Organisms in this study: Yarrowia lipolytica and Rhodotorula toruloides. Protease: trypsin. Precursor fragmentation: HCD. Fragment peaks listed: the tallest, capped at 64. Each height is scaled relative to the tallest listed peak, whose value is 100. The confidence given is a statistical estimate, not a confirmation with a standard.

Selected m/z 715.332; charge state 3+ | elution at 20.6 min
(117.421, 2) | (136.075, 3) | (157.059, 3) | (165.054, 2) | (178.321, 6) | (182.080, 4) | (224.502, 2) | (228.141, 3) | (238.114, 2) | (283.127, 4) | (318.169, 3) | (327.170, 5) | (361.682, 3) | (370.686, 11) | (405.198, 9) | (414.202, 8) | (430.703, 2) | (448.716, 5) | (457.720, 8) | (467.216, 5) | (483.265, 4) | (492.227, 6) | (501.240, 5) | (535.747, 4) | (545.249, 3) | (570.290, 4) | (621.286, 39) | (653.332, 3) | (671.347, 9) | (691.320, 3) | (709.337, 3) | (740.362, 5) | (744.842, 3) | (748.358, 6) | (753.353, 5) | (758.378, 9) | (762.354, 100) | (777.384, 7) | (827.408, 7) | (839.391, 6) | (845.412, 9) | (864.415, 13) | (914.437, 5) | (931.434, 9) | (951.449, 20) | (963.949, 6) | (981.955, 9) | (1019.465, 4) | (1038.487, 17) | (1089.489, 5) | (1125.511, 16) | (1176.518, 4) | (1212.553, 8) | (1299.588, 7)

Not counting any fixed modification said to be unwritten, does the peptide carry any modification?
Modifications to report: none.

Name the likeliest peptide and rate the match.
RAPSASTSSSSSSSSRPGPSTY
Confidence: 99%

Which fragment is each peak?
762.35 [b16++]; 621.29 [y6]; 951.45 [y9]; 1038.49 [y10]; 1125.51 [y11]; 864.42 [y8]; 370.69 [b8-H2O++]; 981.96 [b21++]; 931.43 [b20++]; 671.35 [b7]; 758.38 [b8]; 845.41 [b9]; 1212.55 [y12]; 414.20 [b9-H2O++]; 457.72 [b10-H2O++]; 1299.59 [y13]; 827.41 [b9-H2O]; 777.38 [y7]; 839.39 [b18++]; 327.17 [b7-H2O++]; 753.35 [b16-H2O++]; 1089.49 [b12-NH3]; 501.24 [b11-H2O++]; 740.36 [b8-H2O]; 467.22 [y4]; 914.44 [b10-H2O]; 483.27 [b5]; 1176.52 [b13-NH3]; 283.13 [y2]; 182.08 [y1]; 1019.47 [b11]; 570.29 [b6]; 709.34 [precursor-H2O+++]; 653.33 [b7-H2O]; 136.08 [immonium Y]; 228.14 [b2]; 545.25 [b12-NH3++]

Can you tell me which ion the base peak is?
m/z: 762.354 | Ion: b16++ | Description: the first 16 residues (RAPSASTSSSSSSSSR), charge 2+

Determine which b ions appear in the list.
b2, b5, b6, b7, b8, b9, b11, b16, b18, b20 and b21.